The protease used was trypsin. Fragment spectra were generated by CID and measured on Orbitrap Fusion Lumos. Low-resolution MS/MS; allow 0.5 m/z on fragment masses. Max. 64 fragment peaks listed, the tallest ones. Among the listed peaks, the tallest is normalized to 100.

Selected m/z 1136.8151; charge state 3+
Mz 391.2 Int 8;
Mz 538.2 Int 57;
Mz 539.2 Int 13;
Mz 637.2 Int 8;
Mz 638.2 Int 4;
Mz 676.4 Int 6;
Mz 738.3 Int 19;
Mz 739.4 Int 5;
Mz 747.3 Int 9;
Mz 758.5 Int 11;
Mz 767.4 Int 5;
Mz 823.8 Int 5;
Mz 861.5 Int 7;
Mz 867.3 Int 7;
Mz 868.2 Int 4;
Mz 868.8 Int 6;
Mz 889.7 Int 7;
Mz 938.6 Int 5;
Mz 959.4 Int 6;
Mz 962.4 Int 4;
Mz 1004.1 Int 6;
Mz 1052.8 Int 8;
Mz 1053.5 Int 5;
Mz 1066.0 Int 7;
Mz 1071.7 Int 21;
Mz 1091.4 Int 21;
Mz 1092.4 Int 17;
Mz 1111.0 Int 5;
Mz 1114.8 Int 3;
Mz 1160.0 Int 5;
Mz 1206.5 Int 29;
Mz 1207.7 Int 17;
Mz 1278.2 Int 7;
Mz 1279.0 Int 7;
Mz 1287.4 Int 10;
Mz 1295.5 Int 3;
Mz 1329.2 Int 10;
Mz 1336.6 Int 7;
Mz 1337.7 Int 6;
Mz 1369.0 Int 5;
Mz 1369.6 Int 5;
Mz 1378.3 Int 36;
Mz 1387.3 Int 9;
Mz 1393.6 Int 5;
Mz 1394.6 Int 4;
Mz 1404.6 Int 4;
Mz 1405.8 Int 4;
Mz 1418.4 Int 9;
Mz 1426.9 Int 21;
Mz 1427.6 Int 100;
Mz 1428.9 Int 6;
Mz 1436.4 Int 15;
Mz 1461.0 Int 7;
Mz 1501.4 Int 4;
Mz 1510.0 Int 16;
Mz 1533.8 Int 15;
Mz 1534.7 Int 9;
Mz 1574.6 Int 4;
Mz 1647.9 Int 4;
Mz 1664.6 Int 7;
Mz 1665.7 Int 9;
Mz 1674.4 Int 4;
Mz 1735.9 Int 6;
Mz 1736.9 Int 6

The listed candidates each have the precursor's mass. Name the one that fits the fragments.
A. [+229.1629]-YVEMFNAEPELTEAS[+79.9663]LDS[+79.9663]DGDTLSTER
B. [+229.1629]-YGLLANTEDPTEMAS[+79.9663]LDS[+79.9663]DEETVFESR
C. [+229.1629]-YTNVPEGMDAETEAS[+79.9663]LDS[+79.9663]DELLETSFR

[+229.1629]-YGLLANTEDPTEMAS[+79.9663]LDS[+79.9663]DEETVFESR, listed as B.

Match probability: 0.98
Interpreted peaks: y3 at 391.2; y4 at 538.2; y5 at 637.2; y6 at 738.3; y7 at 867.3; y10 at 1278.2; y11 at 1393.6; y15++ at 938.6; b4 at 676.4; b5 at 747.3; b6 at 861.5; b7 at 962.4; b8 at 1091.4; b9 at 1206.5; b11 at 1404.6; b12 at 1533.8; b13 at 1664.6; b14 at 1735.9; b17++ at 1066.0; b23++ at 1436.4; b24++ at 1510.0; y11-H3PO4 at 1295.5; b16-H3PO4++ at 959.4; b21-H3PO4++ at 1287.4; b23-H3PO4++ at 1387.3; b23-H2O++ at 1426.9; y4 iso1 at 539.2; y5 iso1 at 638.2; y6 iso1 at 739.4; y7 iso1 at 868.2; b8 iso1 at 1092.4; b9 iso1 at 1207.7; y11 iso1 at 1394.6; b11 iso1 at 1405.8; b12 iso1 at 1534.7; b13 iso1 at 1665.7; b14 iso1 at 1736.9